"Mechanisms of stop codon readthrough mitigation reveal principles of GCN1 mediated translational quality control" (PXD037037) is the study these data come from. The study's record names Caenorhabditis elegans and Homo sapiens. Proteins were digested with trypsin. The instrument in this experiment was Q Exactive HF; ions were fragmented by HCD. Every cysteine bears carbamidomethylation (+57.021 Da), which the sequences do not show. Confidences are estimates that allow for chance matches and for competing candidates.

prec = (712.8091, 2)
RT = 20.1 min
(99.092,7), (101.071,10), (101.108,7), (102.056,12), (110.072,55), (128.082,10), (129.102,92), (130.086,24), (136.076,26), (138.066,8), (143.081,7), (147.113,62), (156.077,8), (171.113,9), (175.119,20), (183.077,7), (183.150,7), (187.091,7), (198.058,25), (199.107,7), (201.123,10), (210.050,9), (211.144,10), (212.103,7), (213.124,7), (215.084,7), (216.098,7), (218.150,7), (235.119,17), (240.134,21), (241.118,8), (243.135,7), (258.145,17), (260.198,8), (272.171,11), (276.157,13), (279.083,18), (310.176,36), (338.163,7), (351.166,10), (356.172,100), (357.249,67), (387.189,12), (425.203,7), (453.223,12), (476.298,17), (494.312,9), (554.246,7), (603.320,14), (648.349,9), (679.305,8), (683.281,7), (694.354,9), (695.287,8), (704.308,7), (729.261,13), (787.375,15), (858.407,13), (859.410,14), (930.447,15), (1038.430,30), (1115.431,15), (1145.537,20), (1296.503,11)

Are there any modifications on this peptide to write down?
None to report.

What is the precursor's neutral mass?
Take the m/z, subtract 1.00728, multiply what remains by 2, and you get 1423.604 Da.

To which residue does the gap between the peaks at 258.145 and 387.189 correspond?
Difference 129.044, in line with glutamate (E) (residue mass 129.043).

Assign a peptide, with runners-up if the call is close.
1. KEEPEEEEDYK [0.99]

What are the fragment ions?
ion	m/z
y1	147.113
y2	310.176
y3	425.203
y4	554.246
y5	683.281
y8	1038.430
y10	1296.503
b2	258.145
b3	387.189
b9	1115.431
y1-H2O	129.102
y1-NH3	130.086
b2-H2O	240.134
b2-NH3	241.118
a1	101.108
int(PEEEED)	729.261
E immonium	102.056
Y immonium	136.076

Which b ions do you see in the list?
b2, b3 and b9.

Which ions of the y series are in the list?
y1, y2, y3, y4, y5, y8 and y10.

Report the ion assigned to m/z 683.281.
m/z 683.281 represents y5, namely the last 5 residues (EEDYK), charge 1+.